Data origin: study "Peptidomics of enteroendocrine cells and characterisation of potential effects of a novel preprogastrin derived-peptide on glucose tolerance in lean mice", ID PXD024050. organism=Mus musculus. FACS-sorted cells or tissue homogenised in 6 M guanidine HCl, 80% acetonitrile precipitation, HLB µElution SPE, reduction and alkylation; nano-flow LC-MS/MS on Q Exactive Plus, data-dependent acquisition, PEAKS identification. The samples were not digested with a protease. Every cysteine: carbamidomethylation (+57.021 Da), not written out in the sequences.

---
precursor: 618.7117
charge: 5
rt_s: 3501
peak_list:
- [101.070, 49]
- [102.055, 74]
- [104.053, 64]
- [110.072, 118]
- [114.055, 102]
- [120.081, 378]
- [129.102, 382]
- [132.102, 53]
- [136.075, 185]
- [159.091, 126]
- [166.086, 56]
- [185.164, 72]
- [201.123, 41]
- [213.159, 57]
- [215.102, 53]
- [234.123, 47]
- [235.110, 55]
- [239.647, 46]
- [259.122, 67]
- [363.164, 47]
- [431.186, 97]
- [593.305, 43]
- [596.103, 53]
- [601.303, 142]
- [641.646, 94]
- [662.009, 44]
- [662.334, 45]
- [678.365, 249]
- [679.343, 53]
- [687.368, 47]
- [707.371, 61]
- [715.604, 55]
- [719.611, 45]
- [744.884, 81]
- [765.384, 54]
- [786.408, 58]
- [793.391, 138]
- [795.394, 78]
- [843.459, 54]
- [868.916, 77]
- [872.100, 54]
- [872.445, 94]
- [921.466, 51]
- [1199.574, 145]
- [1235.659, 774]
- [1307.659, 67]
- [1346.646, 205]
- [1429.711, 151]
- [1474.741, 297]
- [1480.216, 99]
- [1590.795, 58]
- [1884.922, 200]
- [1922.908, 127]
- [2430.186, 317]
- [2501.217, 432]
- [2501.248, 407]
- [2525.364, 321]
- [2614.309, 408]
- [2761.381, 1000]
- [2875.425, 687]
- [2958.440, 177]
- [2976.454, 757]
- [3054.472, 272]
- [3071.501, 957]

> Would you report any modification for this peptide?
Reportable modification: yes; acetylation on the N-terminus.

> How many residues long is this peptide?
It contains 24 residues.

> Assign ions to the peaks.
imm. E = 102.055 | imm. H = 110.072 | b1 = 114.055 | imm. F = 120.081 | imm. Y = 136.075 | imm. W = 159.091 | y1 = 166.086 | b2 = 215.102 | y3(2+) = 239.647 | TNF internal = 363.164 | y23(5+) = 596.103 | y14(3+) = 641.646 | y5 = 678.365 | y15(3+) = 679.343 | y6 = 793.391 | y12(2+) = 795.394 | y13(2+) = 868.916 | y20(3+) = 872.100 | b14(2+) = 872.445 | y9 = 1199.574 | y20(2+) = 1307.659 | y10 = 1346.646 | y22-NH3(2+) = 1429.711 | y11 = 1474.741 | y23-NH3(2+) = 1480.216 | y14 = 1922.908 | y18 = 2430.186 | y19 = 2501.248 | y20 = 2614.309 | y21 = 2761.381 | y22 = 2875.425 | y23-H2O = 2958.440 | y23 = 2976.454

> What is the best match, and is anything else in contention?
{"[Acetyl]-ATNFLAHEKIWFDKFKYDDAERRF": "high"}